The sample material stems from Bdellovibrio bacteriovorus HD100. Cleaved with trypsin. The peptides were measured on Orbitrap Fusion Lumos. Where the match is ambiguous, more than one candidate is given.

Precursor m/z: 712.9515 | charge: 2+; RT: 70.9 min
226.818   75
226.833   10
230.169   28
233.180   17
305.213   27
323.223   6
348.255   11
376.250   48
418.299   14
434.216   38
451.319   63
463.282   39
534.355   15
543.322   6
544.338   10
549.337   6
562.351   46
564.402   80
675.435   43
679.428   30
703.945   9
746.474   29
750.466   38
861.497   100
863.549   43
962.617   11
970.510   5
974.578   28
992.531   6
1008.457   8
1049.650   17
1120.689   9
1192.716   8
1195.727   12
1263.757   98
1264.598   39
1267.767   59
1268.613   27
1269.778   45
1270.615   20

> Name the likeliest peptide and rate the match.
[TMTpro]-ASVLADIK[TMTpro] - very strong

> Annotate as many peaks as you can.
* 305.21 = intact tag
* 348.26 = a1
* 376.25 = b1
* 451.32 = y1
* 463.28 = b2
* 534.36 = a3
* 544.34 = b3-H2O
* 562.35 = b3
* 564.40 = y2
* 675.44 = b4
* 679.43 = y3
* 703.95 = precursor-H2O^2
* 746.47 = b5
* 750.47 = y4
* 861.50 = b6
* 863.55 = y5
* 962.62 = y6
* 974.58 = b7
* 1049.65 = y7

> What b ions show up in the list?
b1, b2, b3, b4, b5, b6 and b7.

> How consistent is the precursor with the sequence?
A theoretical m/z of 712.9521 puts the error at -0.8 ppm.